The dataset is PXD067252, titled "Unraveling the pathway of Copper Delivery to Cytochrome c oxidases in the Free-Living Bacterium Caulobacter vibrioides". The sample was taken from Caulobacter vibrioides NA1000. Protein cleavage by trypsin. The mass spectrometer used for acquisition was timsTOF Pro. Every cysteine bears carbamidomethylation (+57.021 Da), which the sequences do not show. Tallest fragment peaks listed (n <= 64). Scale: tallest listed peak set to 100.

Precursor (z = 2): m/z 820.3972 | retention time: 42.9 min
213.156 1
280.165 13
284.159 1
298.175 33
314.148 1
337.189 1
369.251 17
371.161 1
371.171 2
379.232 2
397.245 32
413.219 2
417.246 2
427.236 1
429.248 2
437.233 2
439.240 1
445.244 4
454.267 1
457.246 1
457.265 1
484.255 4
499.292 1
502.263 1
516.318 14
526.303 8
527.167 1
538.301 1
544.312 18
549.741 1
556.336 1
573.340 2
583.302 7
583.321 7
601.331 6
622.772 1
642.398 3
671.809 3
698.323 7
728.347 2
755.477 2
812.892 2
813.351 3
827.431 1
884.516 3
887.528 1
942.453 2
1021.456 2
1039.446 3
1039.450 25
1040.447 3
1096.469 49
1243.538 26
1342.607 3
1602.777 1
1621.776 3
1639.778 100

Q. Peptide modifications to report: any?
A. The answer is no.

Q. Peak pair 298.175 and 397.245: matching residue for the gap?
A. Difference 99.070, in line with valine (V) (residue mass 99.068).

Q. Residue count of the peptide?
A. 14 residues long.

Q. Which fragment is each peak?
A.
ion	m/z
y_4	583.302
y_5 +D	698.323
y_6 +D	813.351
y_8 +PE	1039.450
y_9 +G	1096.469
y_10 +F	1243.538
y_11 +V	1342.607
y_11++	671.809
y_12++ +I	728.347
b_3 +PSI	298.175
b_4 +V	397.245
b_5 +F	544.312
b_6 +G	601.331
b_8 +PE	827.431
b_9 +D	942.453
b_3-H2O	280.165
b_4-H2O	379.232
b_5-H2O	526.303
b_6-H2O	583.321
a_4	369.251
a_5	516.318
a_6	573.340
precursor	1639.778
y_8 13C	1040.447

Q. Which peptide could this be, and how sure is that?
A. PSIVFGPEDDFFNR (confidence 0.99)